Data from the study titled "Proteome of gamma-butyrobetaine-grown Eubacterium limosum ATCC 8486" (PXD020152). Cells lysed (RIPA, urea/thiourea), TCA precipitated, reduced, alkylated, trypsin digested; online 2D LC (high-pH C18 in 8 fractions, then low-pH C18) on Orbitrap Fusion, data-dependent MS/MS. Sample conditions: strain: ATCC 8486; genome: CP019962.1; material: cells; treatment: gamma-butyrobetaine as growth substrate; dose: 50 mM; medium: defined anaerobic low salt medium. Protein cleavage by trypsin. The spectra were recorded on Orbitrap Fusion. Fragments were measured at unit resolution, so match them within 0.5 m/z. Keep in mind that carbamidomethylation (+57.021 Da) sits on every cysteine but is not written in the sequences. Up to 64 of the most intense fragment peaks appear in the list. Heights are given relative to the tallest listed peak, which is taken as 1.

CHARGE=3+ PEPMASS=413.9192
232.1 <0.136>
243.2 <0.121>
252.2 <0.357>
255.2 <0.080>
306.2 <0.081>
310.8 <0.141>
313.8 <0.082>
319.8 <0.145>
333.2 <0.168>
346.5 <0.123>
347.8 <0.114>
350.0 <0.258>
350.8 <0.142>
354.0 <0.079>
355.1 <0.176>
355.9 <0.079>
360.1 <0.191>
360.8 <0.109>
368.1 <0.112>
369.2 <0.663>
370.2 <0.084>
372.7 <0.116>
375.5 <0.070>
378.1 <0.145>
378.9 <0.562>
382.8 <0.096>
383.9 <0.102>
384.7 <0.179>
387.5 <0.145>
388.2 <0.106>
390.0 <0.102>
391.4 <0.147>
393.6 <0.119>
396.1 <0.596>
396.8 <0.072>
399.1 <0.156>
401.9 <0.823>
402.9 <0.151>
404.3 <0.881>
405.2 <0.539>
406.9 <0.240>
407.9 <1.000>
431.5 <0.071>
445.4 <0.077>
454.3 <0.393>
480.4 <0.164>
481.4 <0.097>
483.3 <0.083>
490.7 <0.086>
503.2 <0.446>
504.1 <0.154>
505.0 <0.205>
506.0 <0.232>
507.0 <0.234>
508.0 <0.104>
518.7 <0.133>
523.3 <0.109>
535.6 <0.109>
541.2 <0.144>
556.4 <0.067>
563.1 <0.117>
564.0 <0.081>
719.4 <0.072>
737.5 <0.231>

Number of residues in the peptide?
It has 12 residues.

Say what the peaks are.
232.1 = y2+, 333.2 = y3+, 404.3 = y4+, 503.2 = y5+, 252.2 = y5++, 406.9 = y8++, 541.2 = b5+, 319.8 = b6++, 737.5 = b7+, 369.2 = b7++, 454.3 = b9++, 505.0 = b10++, 523.3 = b5-H2O+, 719.4 = b7-H2O+, 445.4 = b9-H2O++, 407.9 = prec-H2O+++, 504.1 = y5+ isotope

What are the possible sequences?
EKGIIPVVATGR
Est. probability: 0.99